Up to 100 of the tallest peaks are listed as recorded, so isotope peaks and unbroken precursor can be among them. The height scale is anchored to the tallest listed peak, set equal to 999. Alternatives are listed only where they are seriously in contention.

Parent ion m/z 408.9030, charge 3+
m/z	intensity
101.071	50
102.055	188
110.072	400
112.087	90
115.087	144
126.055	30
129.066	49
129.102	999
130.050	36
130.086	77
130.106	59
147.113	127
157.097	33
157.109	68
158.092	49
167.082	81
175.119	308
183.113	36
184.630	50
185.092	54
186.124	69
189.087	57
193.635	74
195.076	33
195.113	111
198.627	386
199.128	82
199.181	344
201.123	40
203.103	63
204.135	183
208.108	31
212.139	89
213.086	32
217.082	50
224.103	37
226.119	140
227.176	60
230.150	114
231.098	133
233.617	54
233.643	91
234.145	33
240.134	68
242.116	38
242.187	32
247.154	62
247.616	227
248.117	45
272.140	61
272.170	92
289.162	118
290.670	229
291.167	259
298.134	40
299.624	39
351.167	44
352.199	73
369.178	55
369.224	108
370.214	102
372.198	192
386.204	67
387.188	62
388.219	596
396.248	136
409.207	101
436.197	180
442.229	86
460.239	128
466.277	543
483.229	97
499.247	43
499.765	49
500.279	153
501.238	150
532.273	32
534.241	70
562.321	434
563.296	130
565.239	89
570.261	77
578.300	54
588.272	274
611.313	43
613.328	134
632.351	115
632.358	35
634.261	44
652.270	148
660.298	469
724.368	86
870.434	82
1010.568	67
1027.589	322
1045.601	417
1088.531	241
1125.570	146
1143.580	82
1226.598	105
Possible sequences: {"IIKEQPQPSGK": "99%"}
Modifications: none | Molecular formula: C54H93N15O17 | Calculated monoisotopic mass: 1223.6874 Da | Mass error: -0.2 ppm | Intensity explained: 26% | Bonds covered: 7 of 10 | Species: Homo sapiens | Precursor neutral mass: 1223.687 Da | Residues whose order the peaks leave open: E4-Q5, P6-Q7
Fragment assignments: 101.071 is Imm-Q; 102.055 is Imm-E; 129.102 is y(1)-18; 130.086 is y(1)-17; 130.106 is y(1)-18 iso1; 147.113 is y(1); 186.124 is y(2)-18; 199.181 is a(2); 204.135 is y(2); 227.176 is b(2); 291.167 is y(3); 388.219 is y(4); 499.247 is y(5)-17; 499.765 is y(9)(2+); 613.328 is y(6); 724.368 is y(7)-17; 870.434 is y(8)

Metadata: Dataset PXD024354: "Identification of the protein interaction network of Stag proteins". The specimen is from Homo sapiens. The study maps chromatin-bound STAG1 (SA1) interaction partners in HCT116 cells with and without acute auxin-induced RAD21 (cohesin) degradation. SA1 immunoprecipitations from untreated, auxin-treated, control siRNA and SA1 siRNA cells, plus IgG mock pulldowns, were compared by label-free quantification in three biological replicates. Digestion enzyme: trypsin. Acquisition was done on Q Exactive. Multiply charged fragments may be listed at their singly charged m/z, since the data were charge-deconvoluted.